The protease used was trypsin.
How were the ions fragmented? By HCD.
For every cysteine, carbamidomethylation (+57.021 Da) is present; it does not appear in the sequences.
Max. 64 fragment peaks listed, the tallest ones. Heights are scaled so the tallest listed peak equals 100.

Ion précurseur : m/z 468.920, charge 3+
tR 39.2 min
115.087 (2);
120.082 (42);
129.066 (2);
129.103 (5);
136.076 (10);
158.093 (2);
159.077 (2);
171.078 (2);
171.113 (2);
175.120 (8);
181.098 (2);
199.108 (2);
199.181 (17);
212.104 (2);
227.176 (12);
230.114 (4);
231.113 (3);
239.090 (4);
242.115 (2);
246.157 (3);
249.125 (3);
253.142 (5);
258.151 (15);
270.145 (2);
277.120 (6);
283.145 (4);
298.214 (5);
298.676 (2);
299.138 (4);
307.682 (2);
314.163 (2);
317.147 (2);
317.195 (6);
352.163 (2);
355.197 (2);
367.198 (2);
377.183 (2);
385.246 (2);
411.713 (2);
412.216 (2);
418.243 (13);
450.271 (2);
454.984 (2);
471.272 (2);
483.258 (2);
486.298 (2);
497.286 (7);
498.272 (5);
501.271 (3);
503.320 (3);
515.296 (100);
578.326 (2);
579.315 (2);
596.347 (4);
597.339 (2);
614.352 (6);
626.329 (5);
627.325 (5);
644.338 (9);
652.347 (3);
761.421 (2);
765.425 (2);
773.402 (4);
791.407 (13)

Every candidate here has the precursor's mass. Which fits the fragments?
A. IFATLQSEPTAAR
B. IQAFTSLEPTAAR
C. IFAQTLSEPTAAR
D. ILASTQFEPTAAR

The answer is D, ILASTQFEPTAAR.

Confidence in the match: probable
Fragment matches: 175.12 y1, 246.16 y2, 317.20 y3, 418.24 y4, 515.30 y5, 258.15 y5^2, 644.34 y6, 791.41 y7, 227.18 b2, 298.21 b3, 385.25 b4, 486.30 b5, 614.35 b6, 761.42 b7, 158.09 y1-17, 497.29 y5-18, 498.27 y5-17, 626.33 y6-18, 314.16 y6-17^2, 773.40 y7-18, 596.35 b6-18, 199.18 a2, 159.08 internal AS, 171.11 internal PT-28, 181.10 internal PT-18, 199.11 internal PT, 212.10 internal TQ-18, 230.11 internal TQ, 249.13 internal FE-28, 270.15 internal PTA, 277.12 internal FE, 299.14 internal STQ-18, 317.15 internal STQ, 377.18 internal TQF, 120.08 imm F